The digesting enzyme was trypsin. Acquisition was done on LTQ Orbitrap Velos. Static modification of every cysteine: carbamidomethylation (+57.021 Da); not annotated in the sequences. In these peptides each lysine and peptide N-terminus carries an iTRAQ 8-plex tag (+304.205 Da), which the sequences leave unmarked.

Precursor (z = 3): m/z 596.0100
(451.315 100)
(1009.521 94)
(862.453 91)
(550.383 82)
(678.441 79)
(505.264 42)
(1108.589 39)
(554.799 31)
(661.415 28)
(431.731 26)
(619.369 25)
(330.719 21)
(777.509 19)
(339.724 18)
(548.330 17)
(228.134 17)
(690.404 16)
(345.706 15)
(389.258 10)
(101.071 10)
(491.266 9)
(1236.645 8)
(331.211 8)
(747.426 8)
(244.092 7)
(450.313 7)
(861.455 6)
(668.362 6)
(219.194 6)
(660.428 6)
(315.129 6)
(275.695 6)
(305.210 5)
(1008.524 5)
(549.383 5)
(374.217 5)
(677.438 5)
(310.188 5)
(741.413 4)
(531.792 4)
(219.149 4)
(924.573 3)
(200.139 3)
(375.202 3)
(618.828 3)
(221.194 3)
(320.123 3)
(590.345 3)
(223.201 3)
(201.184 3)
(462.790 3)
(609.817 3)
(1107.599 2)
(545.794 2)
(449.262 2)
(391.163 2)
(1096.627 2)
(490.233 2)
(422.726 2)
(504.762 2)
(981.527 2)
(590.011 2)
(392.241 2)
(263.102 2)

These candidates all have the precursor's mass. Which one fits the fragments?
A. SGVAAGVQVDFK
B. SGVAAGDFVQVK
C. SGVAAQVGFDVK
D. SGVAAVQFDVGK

The answer is B. Looking at matched b and y ions, we get 8 for A, 20 for B, 10 for C and 7 for D.

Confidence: 99%
Peaks accounted for: 451.315 is y(1)+; 550.383 is y(2)+; 275.695 is y(2)++; 678.441 is y(3)+; 339.724 is y(3)++; 777.509 is y(4)+; 389.258 is y(4)++; 924.573 is y(5)+; 462.790 is y(5)++; 1096.627 is y(7)+; 392.241 is b(1)+; 449.262 is b(2)+; 548.330 is b(3)+; 619.369 is b(4)+; 690.404 is b(5)+; 747.426 is b(6)+; 862.453 is b(7)+; 1009.521 is b(8)+; 1108.589 is b(9)+; 1236.645 is b(10)+; 660.428 is y(3)-H2O+; 661.415 is y(3)-NH3+; 331.211 is y(3)-NH3++; 981.527 is a(8)+; 590.011 is precursor-H2O+++; 200.139 is int. VQ-CO; 228.134 is int. VQ; 244.092 is int. AGD; 263.102 is int. DF; 315.129 is int. AAGD; 320.123 is int. GDF; 375.202 is int. FVQ; 101.071 is imm. Q; 305.210 is cleaved tag; 590.345 is precursor-H2O+++ M+1